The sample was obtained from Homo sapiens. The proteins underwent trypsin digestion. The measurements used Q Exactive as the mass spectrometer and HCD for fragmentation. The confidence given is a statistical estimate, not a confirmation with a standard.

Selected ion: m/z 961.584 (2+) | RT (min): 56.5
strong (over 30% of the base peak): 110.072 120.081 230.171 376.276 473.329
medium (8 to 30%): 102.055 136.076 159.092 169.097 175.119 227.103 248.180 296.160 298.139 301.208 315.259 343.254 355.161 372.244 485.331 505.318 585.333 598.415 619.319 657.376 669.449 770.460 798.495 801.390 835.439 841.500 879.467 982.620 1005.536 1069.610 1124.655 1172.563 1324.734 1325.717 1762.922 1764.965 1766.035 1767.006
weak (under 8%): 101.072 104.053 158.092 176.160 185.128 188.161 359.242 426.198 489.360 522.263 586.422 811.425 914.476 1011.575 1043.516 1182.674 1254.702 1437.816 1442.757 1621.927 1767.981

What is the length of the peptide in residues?
The peptide is 16 residues long.

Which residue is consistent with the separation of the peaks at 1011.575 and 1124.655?
Spacing 113.080 -> leucine or isoleucine (L/I), residue mass 113.084.

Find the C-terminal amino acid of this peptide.
Arginine (R).

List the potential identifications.
[+229.1629]-AALLAELALLEPEALR (confidence 0.99)

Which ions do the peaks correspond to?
{"102.055": "E immonium", "158.092": "y(1)-NH3", "175.119": "y(1)", "230.171": "cleaved tag", "298.139": "internal-PEA", "301.208": "b(1)", "359.242": "y(3)", "372.244": "b(2)", "485.331": "b(3)", "585.333": "y(5)", "598.415": "b(4)", "669.449": "b(5)", "798.495": "b(6)", "982.620": "b(8)", "1011.575": "y(9)", "1124.655": "y(10)", "1324.734": "y(12)", "1437.816": "y(13)", "1621.927": "y(15)"}

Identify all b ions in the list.
b1, b2, b3, b4, b5, b6 and b8.

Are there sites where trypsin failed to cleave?
None were missed.

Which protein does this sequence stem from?
UDP-N-acetylhexosamine pyrophosphorylase-like protein 1 (UAP1L1, Q3KQV9), residues 32 to 47.